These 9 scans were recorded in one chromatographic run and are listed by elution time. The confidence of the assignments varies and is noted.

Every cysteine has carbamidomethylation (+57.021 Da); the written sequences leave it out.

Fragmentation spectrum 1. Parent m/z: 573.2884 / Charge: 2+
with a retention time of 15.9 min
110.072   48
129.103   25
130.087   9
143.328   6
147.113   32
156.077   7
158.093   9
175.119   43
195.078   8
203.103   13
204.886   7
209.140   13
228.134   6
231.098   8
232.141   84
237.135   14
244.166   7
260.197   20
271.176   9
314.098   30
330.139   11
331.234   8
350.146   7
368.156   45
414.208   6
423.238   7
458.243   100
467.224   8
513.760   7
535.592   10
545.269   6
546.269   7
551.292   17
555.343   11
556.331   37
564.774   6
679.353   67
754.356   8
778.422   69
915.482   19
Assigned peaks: {"175.119": "y(1)+ +R", "423.238": "y(3)+ +TF", "551.292": "y(4)+ +Q", "679.353": "y(5)+ +Q", "778.422": "y(6)+ +V", "915.482": "y(7)+ +H", "458.243": "y(7)++", "231.098": "b(2)+ +TE", "368.156": "b(3)+ +H", "467.224": "b(4)+ +V", "158.093": "y(1)-NH3+", "513.760": "y(8)-H2O++", "350.146": "b(3)-H2O+", "203.103": "a(2)+", "564.774": "p-NH3++", "209.140": "internal-HV-CO", "228.134": "internal-VQ", "237.135": "internal-HV", "110.072": "H immonium"}
Proposed peptide: TEHVQQTFR 99%
PTMs: none
Theoretical neutral mass: 1144.5625 Da
Cleavages seen: 6 of 8
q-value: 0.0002
Species: Homo sapiens
Observed mass: 1144.562 Da
Stretches of unproven order: T1-E2, T7-F8

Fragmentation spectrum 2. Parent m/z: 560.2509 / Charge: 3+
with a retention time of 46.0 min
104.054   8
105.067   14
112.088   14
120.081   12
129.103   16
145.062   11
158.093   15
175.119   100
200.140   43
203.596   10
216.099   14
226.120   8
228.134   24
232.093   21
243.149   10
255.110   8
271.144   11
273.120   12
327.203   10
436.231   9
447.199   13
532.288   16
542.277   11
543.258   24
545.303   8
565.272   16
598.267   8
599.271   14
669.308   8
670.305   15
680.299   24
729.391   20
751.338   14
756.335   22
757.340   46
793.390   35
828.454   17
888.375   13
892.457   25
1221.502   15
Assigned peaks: {"175.119": "y(1)+ +R", "436.231": "y(3)+ +W(kyn)A", "565.272": "y(4)+ +E", "680.299": "y(5)+ +D", "751.338": "y(6)+ +A", "1221.502": "y(10)+", "216.099": "b(2)+ +SQ", "158.093": "y(1)-NH3+", "112.088": "R-NH3 immonium"}
Proposed peptide: SQNKPEDEADEW(kyn)AR 90%
PTMs: oxidation to kynurenine on W12
Theoretical neutral mass: 1677.7231 Da
Cleavages seen: 7 of 13
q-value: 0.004
Species: Homo sapiens
Observed mass: 1677.731 Da
Stretches of unproven order: S1-Q2, N3-K4, P5-E8, W12-A13

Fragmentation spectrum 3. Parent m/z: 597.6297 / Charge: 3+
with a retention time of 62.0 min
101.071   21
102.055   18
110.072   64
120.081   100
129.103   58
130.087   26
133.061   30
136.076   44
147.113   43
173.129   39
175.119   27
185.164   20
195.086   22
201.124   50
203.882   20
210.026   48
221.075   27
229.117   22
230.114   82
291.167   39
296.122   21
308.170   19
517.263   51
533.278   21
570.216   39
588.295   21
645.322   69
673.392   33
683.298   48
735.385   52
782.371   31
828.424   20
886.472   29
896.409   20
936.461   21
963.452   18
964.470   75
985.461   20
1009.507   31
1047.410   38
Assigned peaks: {"147.113": "y(1)+ +K", "517.263": "y(5)+", "896.409": "y(8)+ +NQH", "570.216": "b(5)+", "683.298": "b(6)+ +L", "782.371": "b(7)+ +V", "1009.507": "b(9)+ +LN", "129.103": "y(1)-H2O+", "130.087": "y(1)-NH3+", "101.071": "a(1)+", "230.114": "a(2)+", "102.055": "E immonium", "110.072": "H immonium"}
Proposed peptide: QESD(-h2o)QLVLNQHPASDK 20% / QES(-h2o)DQLVLNQHPASDK 10% / QE(-h2o)SDQLVLNQHPASDK 10%
The site of the modification is ambiguous.
Observed mass: 1789.867 Da

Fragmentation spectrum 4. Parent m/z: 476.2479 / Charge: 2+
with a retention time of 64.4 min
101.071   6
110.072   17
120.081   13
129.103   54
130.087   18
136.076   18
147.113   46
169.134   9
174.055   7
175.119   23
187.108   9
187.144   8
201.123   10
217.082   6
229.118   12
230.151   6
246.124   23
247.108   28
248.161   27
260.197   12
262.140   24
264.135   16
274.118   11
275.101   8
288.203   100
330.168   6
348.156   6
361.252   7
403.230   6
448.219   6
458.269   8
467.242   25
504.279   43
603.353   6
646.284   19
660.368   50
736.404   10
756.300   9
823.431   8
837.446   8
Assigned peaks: {"175.119": "y(1)+ +R", "288.203": "y(2)+ +L", "403.230": "y(3)+ +D", "504.279": "y(4)+ +T", "660.368": "y(6)+ +GV", "823.431": "y(7)+ +Y", "448.219": "b(4)+", "274.118": "b(2)-H2O+", "275.101": "b(2)-NH3+", "646.284": "b(6)-H2O+", "101.071": "a(1)+", "264.135": "a(2)+", "467.242": "p-H2O++", "201.123": "internal-VT", "217.082": "internal-TD", "229.118": "internal-DL", "330.168": "internal-TDL", "136.076": "Y immonium"}
Proposed peptide: QYGVTDLR 99%
PTMs: none
Theoretical neutral mass: 950.4821 Da
Cleavages seen: 6 of 7
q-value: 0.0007
Species: Homo sapiens
Observed mass: 950.481 Da
Stretches of unproven order: G3-V4

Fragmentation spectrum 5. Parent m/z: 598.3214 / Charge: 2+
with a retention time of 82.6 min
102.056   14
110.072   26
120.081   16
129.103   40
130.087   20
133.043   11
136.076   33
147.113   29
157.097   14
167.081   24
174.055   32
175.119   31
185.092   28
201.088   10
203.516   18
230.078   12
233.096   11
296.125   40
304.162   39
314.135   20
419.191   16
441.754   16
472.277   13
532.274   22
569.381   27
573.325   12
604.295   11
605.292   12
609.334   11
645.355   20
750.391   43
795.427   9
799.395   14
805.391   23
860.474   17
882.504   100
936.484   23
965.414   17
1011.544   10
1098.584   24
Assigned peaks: {"175.119": "y(1)+ +R", "569.381": "y(5)+", "882.504": "y(8)+ +PSE", "441.754": "y(8)++", "1011.544": "y(9)+ +E", "1098.584": "y(10)+ +S", "185.092": "b(2)+ +PS", "314.135": "b(3)+ +E", "167.081": "b(2)-H2O+", "296.125": "b(3)-H2O+", "157.097": "a(2)+", "102.056": "E immonium"}
Proposed peptide: PSEPSEPIALR 99%
PTMs: none
Theoretical neutral mass: 1194.6245 Da
Cleavages seen: 5 of 10
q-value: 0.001
Species: Homo sapiens
Observed mass: 1194.628 Da
Stretches of unproven order: P4-E6, P7-L10

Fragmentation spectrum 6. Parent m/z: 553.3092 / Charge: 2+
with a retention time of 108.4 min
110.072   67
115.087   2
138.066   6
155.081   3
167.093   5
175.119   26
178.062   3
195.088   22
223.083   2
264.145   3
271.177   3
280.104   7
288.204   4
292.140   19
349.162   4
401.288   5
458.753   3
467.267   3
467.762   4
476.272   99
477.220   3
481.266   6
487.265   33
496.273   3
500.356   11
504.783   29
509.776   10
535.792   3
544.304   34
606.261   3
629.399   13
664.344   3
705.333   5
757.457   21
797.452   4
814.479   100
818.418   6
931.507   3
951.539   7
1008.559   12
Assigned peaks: {"175.119": "y(1)+ +R", "288.204": "y(2)+ +I", "401.288": "y(3)+ +L", "500.356": "y(4)+ +V", "629.399": "y(5)+ +E", "757.457": "y(6)+ +Q", "814.479": "y(7)+ +G", "951.539": "y(8)+ +H", "476.272": "y(8)++", "1008.559": "y(9)+ +G", "504.783": "y(9)++", "155.081": "b(2)+ +PG", "292.140": "b(3)+ +H", "349.162": "b(4)+ +G", "477.220": "b(5)+ +Q", "606.261": "b(6)+ +E", "705.333": "b(7)+ +V", "818.418": "b(8)+ +L", "931.507": "b(9)+ +I", "271.177": "y(2)-NH3+", "797.452": "y(7)-NH3+", "467.267": "y(8)-H2O++", "467.762": "y(8)-NH3++", "496.273": "y(9)-NH3++", "264.145": "a(3)+", "544.304": "p-H2O++", "167.093": "internal-GH-CO", "195.088": "internal-GH", "110.072": "H immonium"}
Proposed peptide: PGHGQEVLIR 99%
PTMs: none
Theoretical neutral mass: 1104.6040 Da
Cleavages seen: 9 of 9
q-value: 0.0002
Species: Homo sapiens
Observed mass: 1104.604 Da
Stretches of unproven order: none

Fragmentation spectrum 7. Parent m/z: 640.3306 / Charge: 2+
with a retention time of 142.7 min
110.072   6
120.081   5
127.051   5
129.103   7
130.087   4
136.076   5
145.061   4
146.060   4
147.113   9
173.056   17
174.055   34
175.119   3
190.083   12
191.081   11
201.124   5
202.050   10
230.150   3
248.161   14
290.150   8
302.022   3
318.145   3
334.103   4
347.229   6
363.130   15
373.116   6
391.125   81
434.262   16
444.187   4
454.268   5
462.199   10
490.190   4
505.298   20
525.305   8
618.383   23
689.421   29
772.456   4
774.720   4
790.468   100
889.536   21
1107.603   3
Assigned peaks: {"147.113": "y(1)+ +K", "248.161": "y(2)+ +T", "347.229": "y(3)+ +V", "434.262": "y(4)+ +S", "505.298": "y(5)+ +A", "618.383": "y(6)+ +L", "689.421": "y(7)+ +A", "790.468": "y(8)+ +T", "889.536": "y(9)+ +V", "1107.603": "y(10)+ +W(diox)", "173.056": "b(2)+ +GD", "391.125": "b(3)+ +W(diox)", "490.190": "b(4)+ +V", "129.103": "y(1)-H2O+", "130.087": "y(1)-NH3+", "230.150": "y(2)-H2O+", "772.456": "y(8)-H2O+", "373.116": "b(3)-H2O+", "145.061": "a(2)+", "363.130": "a(3)+", "462.199": "a(4)+", "201.124": "internal-VT", "290.150": "internal-W(diox)V-CO", "318.145": "internal-W(diox)V", "334.103": "internal-DW(diox)"}
Proposed peptide: GDW(diox)VTALASVTK 90%
PTMs: dioxidation on W3
Theoretical neutral mass: 1278.6456 Da
Cleavages seen: 10 of 11
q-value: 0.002
Species: Homo sapiens
Observed mass: 1278.647 Da
Stretches of unproven order: G1-D2

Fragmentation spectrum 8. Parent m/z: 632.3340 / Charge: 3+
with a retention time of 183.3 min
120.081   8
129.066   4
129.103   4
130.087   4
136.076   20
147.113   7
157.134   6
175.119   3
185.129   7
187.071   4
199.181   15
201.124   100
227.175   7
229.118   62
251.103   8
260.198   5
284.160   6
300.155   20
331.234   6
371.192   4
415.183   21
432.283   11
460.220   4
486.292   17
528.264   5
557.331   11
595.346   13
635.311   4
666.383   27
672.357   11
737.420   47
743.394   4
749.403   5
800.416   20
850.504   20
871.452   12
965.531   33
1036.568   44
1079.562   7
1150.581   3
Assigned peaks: {"147.113": "y(1)+ +K", "486.292": "y(4)+ +PIE", "557.331": "y(5)+ +A", "672.357": "y(6)+ +D", "743.394": "y(7)+ +A", "800.416": "y(8)+ +G", "871.452": "y(9)+ +A", "227.175": "b(2)+ +LL", "129.103": "y(1)-H2O+", "130.087": "y(1)-NH3+", "199.181": "a(2)+", "120.081": "F immonium", "136.076": "Y immonium"}
Proposed peptide: LLSTLFAN(deam)YAGADAPIEK 70% / LLSTLFANYAGADAPIEK at M+1 10%
The extra dalton could be deamidation or an isotope peak.
Observed mass: 1893.980 Da

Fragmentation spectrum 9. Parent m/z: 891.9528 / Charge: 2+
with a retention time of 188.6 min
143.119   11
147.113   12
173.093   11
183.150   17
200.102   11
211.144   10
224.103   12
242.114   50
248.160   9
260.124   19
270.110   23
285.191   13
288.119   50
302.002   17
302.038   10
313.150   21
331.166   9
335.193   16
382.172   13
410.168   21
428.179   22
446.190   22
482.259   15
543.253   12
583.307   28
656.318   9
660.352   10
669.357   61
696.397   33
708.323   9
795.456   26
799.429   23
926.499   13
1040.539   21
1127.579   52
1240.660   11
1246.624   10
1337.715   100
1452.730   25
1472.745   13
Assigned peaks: {"147.113": "y(1)+ +K", "248.160": "y(2)+ +T", "335.193": "y(3)+ +S", "482.259": "y(4)+ +F", "583.307": "y(5)+ +T", "696.397": "y(6)+ +L", "795.456": "y(7)+ +V", "926.499": "y(8)+ +M", "1040.539": "y(9)+ +N", "1127.579": "y(10)+ +S", "1240.660": "y(11)+ +L", "1337.715": "y(12)+ +P", "669.357": "y(12)++", "1452.730": "y(13)+ +D", "260.124": "b(3)+ +AST", "331.166": "b(4)+ +A", "446.190": "b(5)+ +D", "656.318": "b(7)+ +PL", "660.352": "y(12)-H2O++", "242.114": "b(3)-H2O+", "313.150": "b(4)-H2O+", "428.179": "b(5)-H2O+", "173.093": "internal-TA", "183.150": "internal-PL-CO", "211.144": "internal-PL", "270.110": "internal-TAD-H2O", "288.119": "internal-TAD"}
Proposed peptide: ASTADPLSNMVLTFSTK 99%
PTMs: none
Theoretical neutral mass: 1781.8870 Da
Cleavages seen: 14 of 16
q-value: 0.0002
Species: Homo sapiens
Observed mass: 1781.891 Da
Stretches of unproven order: A1-T3

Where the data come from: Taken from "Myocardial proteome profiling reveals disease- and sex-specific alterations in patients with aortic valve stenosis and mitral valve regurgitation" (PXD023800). Sample source (organism): Homo sapiens. Conditions of this sample: run type: pooled QC; method: Q Exactive HF-X, label-free data-dependent acquisition, unfractionated. Peptides were produced with trypsin as the protease. Precursors were fragmented using HCD.